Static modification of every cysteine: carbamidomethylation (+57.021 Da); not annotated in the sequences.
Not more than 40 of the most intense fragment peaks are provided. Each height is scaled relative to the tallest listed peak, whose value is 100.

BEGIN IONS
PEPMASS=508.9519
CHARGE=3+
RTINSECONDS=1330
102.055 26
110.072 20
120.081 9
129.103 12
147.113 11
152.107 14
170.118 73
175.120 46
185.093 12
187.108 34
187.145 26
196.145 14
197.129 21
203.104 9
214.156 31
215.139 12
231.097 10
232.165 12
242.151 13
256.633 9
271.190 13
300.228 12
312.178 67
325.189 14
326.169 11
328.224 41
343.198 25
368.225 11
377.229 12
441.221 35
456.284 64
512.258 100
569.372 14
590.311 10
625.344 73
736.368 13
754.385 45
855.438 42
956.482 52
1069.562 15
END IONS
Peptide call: LK[hydroxyisobutyryl]QITTELAEHR
Certainty: high
PTMs: hydroxyisobutyrylation on K2; Molecular formula: C66H113N19O22; Precursor mass error: +2.0 ppm; Matched intensity: 79%; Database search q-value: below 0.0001
Matched peaks: 102.055 -> E immonium, 110.072 -> H immonium, 175.120 -> y1, 185.093 -> int TT-H2O, 187.145 -> int IT-CO, 197.129 -> int IT-H2O, 203.104 -> int TT, 214.156 -> int QI-CO, 215.139 -> int IT, 231.097 -> int TE, 242.151 -> int QI, 256.633 -> y4(2+), 300.228 -> a2, 312.178 -> y2, 328.224 -> b2, 343.198 -> int K[hydroxyisobutyryl]Q, 377.229 -> b6-H2O(2+), 441.221 -> y3, 456.284 -> b3, 512.258 -> y4, 569.372 -> b4, 590.311 -> y10-H2O(2+), 625.344 -> y5, 736.368 -> y6-H2O, 754.385 -> y6, 855.438 -> y7, 956.482 -> y8, 1069.562 -> y9

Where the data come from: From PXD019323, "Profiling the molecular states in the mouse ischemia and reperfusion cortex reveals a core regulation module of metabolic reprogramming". Organism: Mus musculus. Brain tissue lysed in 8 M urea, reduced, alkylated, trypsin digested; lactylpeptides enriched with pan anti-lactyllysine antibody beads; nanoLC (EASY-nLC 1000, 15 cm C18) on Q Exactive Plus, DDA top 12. Enzymatic digestion was performed using trypsin. The instrument in this experiment was Q Exactive Plus; ions were fragmented by HCD.